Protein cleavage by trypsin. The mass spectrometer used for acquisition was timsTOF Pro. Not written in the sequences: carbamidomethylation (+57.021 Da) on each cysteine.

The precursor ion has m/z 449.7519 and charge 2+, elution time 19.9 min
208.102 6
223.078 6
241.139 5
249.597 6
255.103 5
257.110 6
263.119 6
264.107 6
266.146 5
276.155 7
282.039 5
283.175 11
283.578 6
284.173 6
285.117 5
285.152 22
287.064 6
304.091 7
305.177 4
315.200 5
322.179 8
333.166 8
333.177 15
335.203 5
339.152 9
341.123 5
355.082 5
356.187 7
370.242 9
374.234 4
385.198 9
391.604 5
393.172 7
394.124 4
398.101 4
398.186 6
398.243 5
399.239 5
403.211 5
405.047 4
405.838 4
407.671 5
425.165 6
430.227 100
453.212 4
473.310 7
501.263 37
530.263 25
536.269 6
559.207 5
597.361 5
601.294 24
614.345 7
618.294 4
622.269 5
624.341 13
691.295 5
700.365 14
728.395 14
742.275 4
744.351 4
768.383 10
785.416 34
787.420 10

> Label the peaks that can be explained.
276.155 -> y2 | 333.177 -> y3 | 430.227 -> y4 | 501.263 -> y5 | 614.345 -> y6 | 728.395 -> y7 | 785.416 -> y8 | 285.152 -> b3 | 398.243 -> b4 | 356.187 -> y7-NH3^2 | 768.383 -> y8-NH3 | 370.242 -> a4 | 283.175 -> int(PGK)

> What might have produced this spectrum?
IGNLAPGKE
Est. probability: 0.99